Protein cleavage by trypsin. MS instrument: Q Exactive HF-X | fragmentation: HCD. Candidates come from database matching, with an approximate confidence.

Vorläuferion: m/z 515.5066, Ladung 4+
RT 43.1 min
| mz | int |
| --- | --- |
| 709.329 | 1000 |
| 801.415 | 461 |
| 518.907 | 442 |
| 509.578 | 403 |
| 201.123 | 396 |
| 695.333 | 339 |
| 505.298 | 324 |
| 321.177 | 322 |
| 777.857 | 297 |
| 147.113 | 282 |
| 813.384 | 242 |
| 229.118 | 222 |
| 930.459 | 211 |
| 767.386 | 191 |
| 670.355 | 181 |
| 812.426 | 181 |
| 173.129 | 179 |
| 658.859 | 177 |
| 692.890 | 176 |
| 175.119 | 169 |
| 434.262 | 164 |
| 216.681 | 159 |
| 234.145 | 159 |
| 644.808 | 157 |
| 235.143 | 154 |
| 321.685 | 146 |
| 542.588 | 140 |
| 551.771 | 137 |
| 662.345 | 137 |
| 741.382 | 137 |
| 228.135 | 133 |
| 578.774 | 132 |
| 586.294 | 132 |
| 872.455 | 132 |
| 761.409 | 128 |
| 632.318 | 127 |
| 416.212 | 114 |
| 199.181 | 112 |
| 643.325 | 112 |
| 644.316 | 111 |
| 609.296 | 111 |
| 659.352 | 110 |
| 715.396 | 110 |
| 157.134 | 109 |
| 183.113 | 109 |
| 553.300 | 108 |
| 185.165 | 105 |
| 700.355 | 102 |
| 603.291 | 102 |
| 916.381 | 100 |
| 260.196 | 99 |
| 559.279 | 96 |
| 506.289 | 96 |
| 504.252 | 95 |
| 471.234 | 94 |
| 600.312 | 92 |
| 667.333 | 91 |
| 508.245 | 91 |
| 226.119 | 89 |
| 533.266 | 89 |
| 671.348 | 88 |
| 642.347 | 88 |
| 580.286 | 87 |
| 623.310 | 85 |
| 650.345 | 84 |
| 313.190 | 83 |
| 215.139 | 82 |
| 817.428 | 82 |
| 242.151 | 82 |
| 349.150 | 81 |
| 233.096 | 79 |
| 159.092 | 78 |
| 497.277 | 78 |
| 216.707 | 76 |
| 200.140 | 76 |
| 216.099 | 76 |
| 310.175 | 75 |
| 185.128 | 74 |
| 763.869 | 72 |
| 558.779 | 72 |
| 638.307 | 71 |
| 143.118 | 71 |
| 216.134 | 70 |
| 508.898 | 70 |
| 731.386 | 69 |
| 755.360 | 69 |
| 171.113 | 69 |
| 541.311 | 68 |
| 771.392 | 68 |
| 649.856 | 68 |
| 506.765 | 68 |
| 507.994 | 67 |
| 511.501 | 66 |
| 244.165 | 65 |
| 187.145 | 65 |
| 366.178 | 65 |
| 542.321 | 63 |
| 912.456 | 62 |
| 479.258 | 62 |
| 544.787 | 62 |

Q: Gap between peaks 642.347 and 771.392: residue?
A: The peaks are 129.045 apart, matching glutamate (E) with residue mass 129.043.

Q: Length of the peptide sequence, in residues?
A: 17 residues long.

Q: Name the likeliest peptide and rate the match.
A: MEATRVREEWEHAISSK
Reliability: 0.99

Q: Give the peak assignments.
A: 147.113 is y1; 159.092 is imm W; 216.134 is y2-H2O; 233.096 is a2; 234.145 is y2; 321.177 is y3; 321.685 is y6++; 434.262 is y4; 505.298 is y5; 518.907 is b12+++; 542.588 is b13+++; 551.771 is b9++; 580.286 is b14+++; 600.312 is y15+++; 609.296 is b15+++; 638.307 is b16+++; 642.347 is y6; 643.325 is y16+++; 644.808 is b10++; 709.329 is b11++; 771.392 is y7; 777.857 is b12++; 813.384 is b13++

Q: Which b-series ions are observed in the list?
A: b9, b10, b11, b12, b13, b14, b15 and b16.

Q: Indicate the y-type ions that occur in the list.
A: y1, y2, y3, y4, y5, y6, y7, y15 and y16.

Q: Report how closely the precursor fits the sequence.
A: The calculated m/z comes out at 515.5061, for an error of +1.0 ppm.